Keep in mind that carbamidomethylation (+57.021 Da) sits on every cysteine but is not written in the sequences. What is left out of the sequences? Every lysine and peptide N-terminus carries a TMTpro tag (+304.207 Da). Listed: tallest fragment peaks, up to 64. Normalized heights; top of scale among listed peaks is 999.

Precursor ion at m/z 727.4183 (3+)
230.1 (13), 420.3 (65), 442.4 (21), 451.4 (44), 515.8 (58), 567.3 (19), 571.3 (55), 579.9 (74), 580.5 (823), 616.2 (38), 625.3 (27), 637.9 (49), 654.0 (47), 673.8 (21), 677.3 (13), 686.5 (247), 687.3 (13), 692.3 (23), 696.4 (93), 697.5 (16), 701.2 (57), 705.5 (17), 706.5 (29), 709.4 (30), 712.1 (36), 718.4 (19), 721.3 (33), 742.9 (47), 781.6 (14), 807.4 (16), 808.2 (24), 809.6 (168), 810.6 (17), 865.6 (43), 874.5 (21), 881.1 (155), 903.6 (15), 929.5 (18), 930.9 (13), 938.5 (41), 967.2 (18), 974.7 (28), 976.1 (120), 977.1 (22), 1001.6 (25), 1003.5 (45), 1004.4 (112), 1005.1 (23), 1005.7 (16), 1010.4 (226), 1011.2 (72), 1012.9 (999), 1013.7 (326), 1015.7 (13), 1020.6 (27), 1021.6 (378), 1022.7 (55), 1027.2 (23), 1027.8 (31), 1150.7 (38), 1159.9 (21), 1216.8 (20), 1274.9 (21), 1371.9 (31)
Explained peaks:
* 451.4 = y1 +K
* 442.4 = y2 2+ +K
* 1159.9 = y4 +EF
* 580.5 = y4 2+
* 1274.9 = y5 +D
* 637.9 = y5 2+
* 1371.9 = y6 +P
* 686.5 = y6 2+
* 881.1 = y9 2+ +FEL
* 420.3 = b1 +D
* 696.4 = b3 +FE
* 809.6 = b4 +L
* 1021.6 = b6 +PD
* 1150.7 = b7 +E
* 865.6 = b9 2+ +FK
* 697.5 = b3 isotope
* 810.6 = b4 isotope
* 1022.7 = b6 isotope
Putative peptide: DFELPDEFKK
Chance of being right: 99%
Runners-up: none in contention
Modifications: only the fixed ones
Molecular formula: C83[13C]21H161N15[15N]6O28
Monoisotopic mass: 2179.2347 Da
Share of listed intensity explained: 43%
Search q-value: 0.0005
Source protein: Signal recognition particle protein (ffh, A0A5P2D1D1)
Protein positions: 508-517
Organism: Streptomyces venezuelae
Observed mass: 2179.233 Da

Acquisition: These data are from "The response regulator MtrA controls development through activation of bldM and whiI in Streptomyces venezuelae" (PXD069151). Organism(s): Streptomyces venezuelae. The study asks how the response regulator MtrA controls development in Streptomyces venezuelae, whose deletion mutant is bald on R2YE but sporulates on MYM agar. Wild-type and mtrA deletion strains were grown on MYM or R2YE (without glucose) agar and compared by TMT-multiplexed proteomics. Recorded for this sample: strain: NRRL B-65442; material: mycelium from agar colonies; time: 5 days; mixed channels: wild type and mtrA deletion, each on MYM agar and R2YE agar; genome: NZ_CP018074.1. The peptides come from proteins digested with trypsin. MS2 spectra: CID, acquired on Orbitrap Eclipse. Fragment m/z values are accurate only to about 0.5.